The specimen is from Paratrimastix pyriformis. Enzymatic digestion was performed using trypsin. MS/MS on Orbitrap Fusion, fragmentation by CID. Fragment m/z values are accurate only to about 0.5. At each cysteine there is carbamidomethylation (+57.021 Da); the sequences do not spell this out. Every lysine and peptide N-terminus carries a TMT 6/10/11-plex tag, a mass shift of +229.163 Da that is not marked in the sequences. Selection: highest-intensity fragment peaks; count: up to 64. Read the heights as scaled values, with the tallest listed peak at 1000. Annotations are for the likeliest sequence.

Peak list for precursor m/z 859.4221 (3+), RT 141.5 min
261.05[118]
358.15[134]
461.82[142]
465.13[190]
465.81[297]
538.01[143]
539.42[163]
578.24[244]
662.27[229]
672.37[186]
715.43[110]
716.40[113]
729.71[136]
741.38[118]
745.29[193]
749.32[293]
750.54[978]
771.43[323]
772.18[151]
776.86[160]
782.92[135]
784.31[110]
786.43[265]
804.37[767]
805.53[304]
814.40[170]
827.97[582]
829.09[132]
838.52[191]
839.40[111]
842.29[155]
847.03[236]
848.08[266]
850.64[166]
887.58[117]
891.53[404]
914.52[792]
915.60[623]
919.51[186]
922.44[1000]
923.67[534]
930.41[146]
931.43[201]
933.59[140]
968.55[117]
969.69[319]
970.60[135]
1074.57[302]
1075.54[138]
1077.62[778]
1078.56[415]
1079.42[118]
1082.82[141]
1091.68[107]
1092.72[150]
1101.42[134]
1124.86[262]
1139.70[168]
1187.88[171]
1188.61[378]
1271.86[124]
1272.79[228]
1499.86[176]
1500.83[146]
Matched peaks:
ion	m/z
y6	662.27
y8	922.44
y8++	461.82
y13	1499.86
y13++	750.54
b6	930.41
b7	1077.62
b11++	771.43
b12++	827.97
b7 isotope	1078.56
y13 isotope	1500.83
Sequence: EQAPQFFPYGM(ox)IPYGPAFDR
Assignment confidence: low